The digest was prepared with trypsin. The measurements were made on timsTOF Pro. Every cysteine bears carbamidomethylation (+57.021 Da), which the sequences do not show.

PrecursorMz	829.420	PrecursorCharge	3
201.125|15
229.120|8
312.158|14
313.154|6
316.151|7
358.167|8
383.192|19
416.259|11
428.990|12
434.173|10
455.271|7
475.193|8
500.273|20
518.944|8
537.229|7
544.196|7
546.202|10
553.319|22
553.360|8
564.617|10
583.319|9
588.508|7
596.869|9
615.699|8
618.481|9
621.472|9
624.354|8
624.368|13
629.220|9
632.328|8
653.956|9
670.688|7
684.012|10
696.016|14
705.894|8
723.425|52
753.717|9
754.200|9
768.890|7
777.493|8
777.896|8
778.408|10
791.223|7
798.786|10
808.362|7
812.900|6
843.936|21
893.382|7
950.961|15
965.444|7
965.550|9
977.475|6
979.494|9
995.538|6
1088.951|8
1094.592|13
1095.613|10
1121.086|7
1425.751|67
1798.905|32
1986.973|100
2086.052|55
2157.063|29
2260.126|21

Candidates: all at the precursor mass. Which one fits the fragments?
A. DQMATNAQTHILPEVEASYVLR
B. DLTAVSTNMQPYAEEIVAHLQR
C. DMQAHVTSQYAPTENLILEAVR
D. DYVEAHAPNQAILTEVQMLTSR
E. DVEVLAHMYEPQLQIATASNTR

Result: B, DLTAVSTNMQPYAEEIVAHLQR.

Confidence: high, 99%
Fragment matches:
- y(3), 416.259
- y(4), 553.319
- y(5), 624.354
- y(6), 723.425
- y(8), 965.550
- y(9), 1094.592
- y(10)²⁺, 583.319
- y(12), 1425.751
- y(15), 1798.905
- y(17), 1986.973
- y(18), 2086.052
- y(19), 2157.063
- b(2), 229.120
- b(5), 500.273
- y(13)-NH3²⁺, 768.890
- b(3)-H2O, 312.158
- b(4)-H2O, 383.192
- a(2), 201.125
- internal STNM, 434.173
- internal TNMQ, 475.193